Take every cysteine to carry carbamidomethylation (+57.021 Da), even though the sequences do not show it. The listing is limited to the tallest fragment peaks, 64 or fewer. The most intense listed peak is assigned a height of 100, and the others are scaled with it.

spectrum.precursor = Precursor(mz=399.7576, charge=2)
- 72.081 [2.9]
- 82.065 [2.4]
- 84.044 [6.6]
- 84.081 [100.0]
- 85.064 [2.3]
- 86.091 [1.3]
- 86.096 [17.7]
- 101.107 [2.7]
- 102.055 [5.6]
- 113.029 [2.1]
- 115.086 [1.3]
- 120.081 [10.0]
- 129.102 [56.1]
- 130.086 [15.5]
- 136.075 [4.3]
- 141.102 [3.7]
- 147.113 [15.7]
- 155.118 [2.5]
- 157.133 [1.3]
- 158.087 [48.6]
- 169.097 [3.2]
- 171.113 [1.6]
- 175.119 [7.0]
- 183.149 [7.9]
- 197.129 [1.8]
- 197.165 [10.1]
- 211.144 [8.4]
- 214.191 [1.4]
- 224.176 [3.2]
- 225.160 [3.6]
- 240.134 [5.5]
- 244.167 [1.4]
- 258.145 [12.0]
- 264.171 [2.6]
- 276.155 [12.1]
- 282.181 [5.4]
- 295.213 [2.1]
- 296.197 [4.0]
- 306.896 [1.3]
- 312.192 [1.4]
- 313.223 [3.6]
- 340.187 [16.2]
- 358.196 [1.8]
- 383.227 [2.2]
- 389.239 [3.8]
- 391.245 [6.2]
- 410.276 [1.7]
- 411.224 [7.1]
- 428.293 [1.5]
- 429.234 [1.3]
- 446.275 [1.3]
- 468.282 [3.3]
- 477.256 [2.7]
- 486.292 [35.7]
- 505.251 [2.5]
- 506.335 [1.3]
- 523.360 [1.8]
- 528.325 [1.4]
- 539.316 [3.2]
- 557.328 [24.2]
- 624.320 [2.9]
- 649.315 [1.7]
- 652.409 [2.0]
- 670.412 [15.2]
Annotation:
y1: 147.113
y2: 276.155
y3: 389.239
y4: 486.292
y5: 557.328
y6: 670.412
b3: 313.223
b4: 410.276
b5: 523.360
b6: 652.409
y1-18: 129.102
y1-17: 130.086
y2-18: 258.145
y4-18: 468.282
y5-18: 539.316
b2-18: 224.176
b2-17: 225.160
b3-18: 295.213
b3-17: 296.197
b4-17^2: 197.129
b5-17: 506.335
a1: 101.107
a2: 214.191
parent-17^2: 391.245
int. LAP: 282.181
int. PLE: 340.187
int. APLE: 411.224
imm. E-18: 84.044
imm. K-17: 84.081
imm. L/I: 86.096
imm. E: 102.055
Putative IDs:
- KLAPLEK, almost certain
Mods: none
Calculated monoisotopic mass: 797.5011 Da
Mass error: -0.6 ppm
Explained intensity: 72%
Bonds covered: 6 of 6
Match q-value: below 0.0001

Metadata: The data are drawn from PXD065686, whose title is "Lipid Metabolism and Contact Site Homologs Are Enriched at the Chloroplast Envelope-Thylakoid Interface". Biological source: Lathyrus oleraceus. Conditions of this sample: material: chloroplast membrane fraction; extract: sucrose gradient membrane fraction, in-gel tryptic digest. Digested with trypsin. Acquisition instrument: Orbitrap Eclipse.